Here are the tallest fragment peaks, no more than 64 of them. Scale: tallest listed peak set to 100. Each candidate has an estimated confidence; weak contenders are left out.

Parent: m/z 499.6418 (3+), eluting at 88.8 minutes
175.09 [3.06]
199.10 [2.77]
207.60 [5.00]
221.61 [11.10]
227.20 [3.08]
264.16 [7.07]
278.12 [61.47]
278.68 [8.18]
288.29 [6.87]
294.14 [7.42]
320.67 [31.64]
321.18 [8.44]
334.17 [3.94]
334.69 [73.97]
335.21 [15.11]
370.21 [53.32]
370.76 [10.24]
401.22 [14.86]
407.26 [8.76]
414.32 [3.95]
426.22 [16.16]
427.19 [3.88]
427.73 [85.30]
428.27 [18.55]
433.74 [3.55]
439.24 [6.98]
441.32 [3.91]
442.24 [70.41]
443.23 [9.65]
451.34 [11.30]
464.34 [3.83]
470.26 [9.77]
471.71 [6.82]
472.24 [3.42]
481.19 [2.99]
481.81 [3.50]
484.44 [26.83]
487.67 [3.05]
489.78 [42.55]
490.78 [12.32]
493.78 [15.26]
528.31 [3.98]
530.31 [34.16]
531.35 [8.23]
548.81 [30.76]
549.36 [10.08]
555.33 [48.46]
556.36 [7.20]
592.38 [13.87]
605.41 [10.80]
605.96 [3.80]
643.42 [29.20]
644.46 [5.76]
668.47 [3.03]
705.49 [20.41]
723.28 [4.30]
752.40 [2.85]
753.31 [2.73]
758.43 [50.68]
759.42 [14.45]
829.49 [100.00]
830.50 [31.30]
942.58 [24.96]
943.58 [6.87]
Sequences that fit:
  [+304.2071]-HLLADLELLR, 0.99
Bond coverage: 9 of 9; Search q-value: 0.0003; Source protein: Proline iminopeptidase (KY5_1937c, A0A291Q637); Location: 91-100; Organism: Streptomyces formicae; Observed mass: 1495.904 Da; Residues whose order the peaks leave open: none
Peak labels: 175.09 y1 | 221.61 b1++ | 278.12 b2++ | 288.29 y2 | 334.69 b3++ | 370.21 b4++ | 401.22 y3 | 414.32 a1 | 427.73 b5++ | 442.24 b1 | 443.23 b1 13C | 471.71 y8++ | 484.44 b6++ | 493.78 precursor-H2O+++ | 528.31 y9++ | 530.31 y4 | 531.35 y4 13C | 548.81 b7++ | 555.33 b2 | 556.36 b2 13C | 605.41 b8++ | 643.42 y5 | 644.46 y5 13C | 668.47 b3 | 758.43 y6 | 759.42 y6 13C | 829.49 y7 | 830.50 y7 13C | 942.58 y8 | 943.58 y8 13C

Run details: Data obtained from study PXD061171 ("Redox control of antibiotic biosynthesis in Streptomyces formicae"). Organism(s): Streptomyces formicae. Peptides were produced with trypsin as the protease. Instrument: Orbitrap Eclipse (fragmentation by CID). The fragment scans are low resolution (about ±0.5 m/z).